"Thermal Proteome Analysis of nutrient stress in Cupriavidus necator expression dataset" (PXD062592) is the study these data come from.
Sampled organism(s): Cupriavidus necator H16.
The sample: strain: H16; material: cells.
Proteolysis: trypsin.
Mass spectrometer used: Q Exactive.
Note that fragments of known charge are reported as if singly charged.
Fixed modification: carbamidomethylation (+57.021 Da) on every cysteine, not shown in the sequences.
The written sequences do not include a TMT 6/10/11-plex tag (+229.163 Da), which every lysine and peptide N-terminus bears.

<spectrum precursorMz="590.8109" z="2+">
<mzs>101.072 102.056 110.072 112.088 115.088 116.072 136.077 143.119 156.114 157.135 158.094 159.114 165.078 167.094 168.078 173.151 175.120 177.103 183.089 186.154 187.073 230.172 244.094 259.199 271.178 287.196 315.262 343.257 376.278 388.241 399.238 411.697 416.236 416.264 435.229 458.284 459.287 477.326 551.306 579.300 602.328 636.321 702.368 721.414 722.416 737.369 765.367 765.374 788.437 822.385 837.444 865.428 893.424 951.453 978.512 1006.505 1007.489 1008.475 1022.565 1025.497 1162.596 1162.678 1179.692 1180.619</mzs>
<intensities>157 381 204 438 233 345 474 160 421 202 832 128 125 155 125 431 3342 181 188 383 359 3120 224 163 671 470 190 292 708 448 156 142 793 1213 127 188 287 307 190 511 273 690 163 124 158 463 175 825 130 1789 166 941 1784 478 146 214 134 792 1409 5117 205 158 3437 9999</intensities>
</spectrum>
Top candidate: GEYGEGALR
Confidence: very strong
PTMs: only the fixed ones | Formula: C48[13C]4H82N13[15N]O17 | Calculated monoisotopic mass: 1179.6087 Da | From protein: Ysc84 actin-binding domain-containing protein (H16_A0495, Q0KEC6) | Species: Cupriavidus necator
Interpreted peaks: precursor+ at 1180.619 | y1+ at 175.120 | intact tag at 230.172 | b6+ at 822.385 | b7+ at 893.424 | y4+ at 416.264 | a7+ at 865.428 | y1-NH3+ at 158.094 | b2+ at 416.236 | b4+ at 636.321 | y2-NH3+ at 271.178 | b3+ at 579.300 | imm(Y) at 136.077 | b1+ at 287.196 | a5+ at 737.369 | a2+ at 388.241 | imm(R-NH3) at 112.088 | imm(E) at 102.056 | y6+ at 602.328 | int(GEG) at 244.094 | b8+ at 1006.505 | a3+ at 551.306 | b5+ at 765.367 | a1+ at 259.199 | y4-NH3+ at 399.238 | a8+ at 978.512